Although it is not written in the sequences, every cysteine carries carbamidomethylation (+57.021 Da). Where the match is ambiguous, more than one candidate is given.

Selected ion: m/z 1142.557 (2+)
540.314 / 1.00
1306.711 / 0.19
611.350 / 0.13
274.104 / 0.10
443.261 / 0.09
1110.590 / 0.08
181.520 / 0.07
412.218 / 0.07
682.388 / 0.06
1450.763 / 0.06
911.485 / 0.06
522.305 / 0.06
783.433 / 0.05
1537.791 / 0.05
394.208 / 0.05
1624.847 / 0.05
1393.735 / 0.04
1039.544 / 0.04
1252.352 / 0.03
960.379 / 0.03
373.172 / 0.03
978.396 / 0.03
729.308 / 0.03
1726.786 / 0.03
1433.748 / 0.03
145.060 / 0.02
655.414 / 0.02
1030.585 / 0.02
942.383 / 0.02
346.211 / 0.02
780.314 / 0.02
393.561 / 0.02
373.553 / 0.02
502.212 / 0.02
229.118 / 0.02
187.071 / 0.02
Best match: SGEVEGTSSGSPVAQQTAAPPAQK (high, 99%)
Molecular formula: C94H154N28O38
Calculated monoisotopic mass: 2283.0979 Da
Matched intensity: 87%
Bonds covered: 18 of 23
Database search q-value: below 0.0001
Species: Toxoplasma gondii
Order not fixed by the main ion series: S1-G2, G6-T7, P12-V13, A22-K24
Peaks accounted for:
- 540.314: y5
- 1306.711: y13
- 611.350: y6
- 274.104: b3
- 443.261: y4
- 1110.590: y11
- 682.388: y7
- 1450.763: y15
- 911.485: y9
- 783.433: y8
- 1537.791: y16
- 394.208: int PPAQ
- 1624.847: y17
- 1393.735: y14
- 1039.544: y10
- 960.379: b11-H2O
- 373.172: b4
- 978.396: b11
- 729.308: b8-H2O
- 1726.786: b19-H2O
- 1433.748: y15-NH3
- 145.060: b2
- 346.211: y3
- 502.212: b5
- 229.118: int EV
- 187.071: int GE

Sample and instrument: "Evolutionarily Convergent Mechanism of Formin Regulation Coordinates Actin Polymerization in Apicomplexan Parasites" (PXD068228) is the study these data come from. Taxonomy: Toxoplasma gondii ME49. Sample conditions: strain: ME49; extract: in-gel tryptic digest. The proteins were cleaved with trypsin. Acquisition was done on Orbitrap Eclipse.